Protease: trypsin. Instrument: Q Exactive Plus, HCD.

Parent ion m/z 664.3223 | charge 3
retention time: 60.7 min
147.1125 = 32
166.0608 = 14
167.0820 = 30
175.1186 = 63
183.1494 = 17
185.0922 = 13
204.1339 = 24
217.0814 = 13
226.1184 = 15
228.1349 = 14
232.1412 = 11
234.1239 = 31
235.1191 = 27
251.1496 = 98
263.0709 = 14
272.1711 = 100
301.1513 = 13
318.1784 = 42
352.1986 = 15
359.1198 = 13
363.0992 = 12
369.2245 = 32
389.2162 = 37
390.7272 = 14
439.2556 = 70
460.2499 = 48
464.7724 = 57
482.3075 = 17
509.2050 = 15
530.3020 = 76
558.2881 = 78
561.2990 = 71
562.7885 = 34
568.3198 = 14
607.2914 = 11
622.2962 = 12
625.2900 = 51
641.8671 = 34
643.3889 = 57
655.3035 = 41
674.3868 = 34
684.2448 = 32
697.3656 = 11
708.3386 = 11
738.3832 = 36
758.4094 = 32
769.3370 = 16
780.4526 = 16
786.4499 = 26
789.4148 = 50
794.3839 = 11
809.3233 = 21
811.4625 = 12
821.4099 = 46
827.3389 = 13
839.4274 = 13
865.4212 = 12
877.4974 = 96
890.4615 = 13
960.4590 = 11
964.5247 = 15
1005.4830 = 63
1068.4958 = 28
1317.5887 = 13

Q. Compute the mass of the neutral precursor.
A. Result 1989.945 Da; calc: (m/z − 1.00728) × 3.

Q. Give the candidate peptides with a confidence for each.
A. LHTTGDLTM(ox)DTDLTAANGK
How sure: fairly high

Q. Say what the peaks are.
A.
147.11 → y1
204.13 → y2
251.15 → b2
301.15 → y3-NH3
318.18 → y3
352.20 → b3
389.22 → y4
460.25 → y5
561.30 → y6
607.29 → b6-H2O
625.29 → b6
674.39 → y7
738.38 → b7
789.41 → y8
821.41 → b8-H2O
839.43 → b8
890.46 → y9
1005.48 → y10
1317.59 → b12